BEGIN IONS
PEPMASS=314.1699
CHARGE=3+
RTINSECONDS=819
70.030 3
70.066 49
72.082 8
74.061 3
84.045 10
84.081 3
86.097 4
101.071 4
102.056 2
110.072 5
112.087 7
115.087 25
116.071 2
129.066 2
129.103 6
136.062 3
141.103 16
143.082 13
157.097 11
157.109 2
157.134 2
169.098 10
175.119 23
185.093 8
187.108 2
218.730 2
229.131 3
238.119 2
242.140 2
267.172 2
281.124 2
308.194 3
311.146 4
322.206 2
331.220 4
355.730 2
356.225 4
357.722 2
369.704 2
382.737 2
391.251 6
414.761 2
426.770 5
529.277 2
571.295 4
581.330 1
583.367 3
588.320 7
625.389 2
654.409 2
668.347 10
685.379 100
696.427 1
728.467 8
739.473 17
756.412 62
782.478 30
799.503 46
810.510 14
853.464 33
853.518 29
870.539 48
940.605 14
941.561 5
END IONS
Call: SPAPAGERR (prob. 99%)
Chemical formula: C38H65N15O13 | Bond coverage: 6 of 8 | Protein match: Zinc finger protein 511 (ZNF511, Q8NB15) | Position in protein: 214-222 | Species: Homo sapiens | Observed mass: 939.488 Da | Stretches of unproven order: A5-E7
Interpreted peaks: 175.119: y1, 331.220: y2, 588.320: y5, 685.379: y6, 229.131: y6^3, 756.412: y7, 853.464: y8, 185.093: b2, 157.109: y1-18, 571.295: y5-17, 668.347: y6-17, 369.704: y7-18^2, 238.119: b3-18, 157.097: a2, 101.071: int(AG-28), 129.066: int(AG), 141.103: int(PA-28), 169.098: int(PA), 70.066: immonium P, 84.045: immonium E-18, 102.056: immonium E, 112.087: immonium R-17

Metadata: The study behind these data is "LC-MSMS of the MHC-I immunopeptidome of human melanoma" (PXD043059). Species of origin: Homo sapiens. Conditions of this sample: extract: MHC class I immunoprecipitated peptides. Take into account that no protease digestion was applied to these peptides. The peptides were measured on orbitrap.